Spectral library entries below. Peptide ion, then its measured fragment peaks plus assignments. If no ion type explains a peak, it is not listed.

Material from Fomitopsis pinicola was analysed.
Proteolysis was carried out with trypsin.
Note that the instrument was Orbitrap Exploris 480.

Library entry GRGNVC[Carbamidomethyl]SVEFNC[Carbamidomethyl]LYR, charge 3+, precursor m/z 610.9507
120.08	100	imm F
133.04	39	imm C(cam)
136.08	38	imm Y
175.12	51	y(1)
338.18	38	y(2)
484.26	49	b(5)
594.27	38	y(9)²⁺
713.31	53	b(7)-H2O
731.33	47	b(7)
872.41	85	y(6)
1001.44	89	y(7)
Certainty: 99%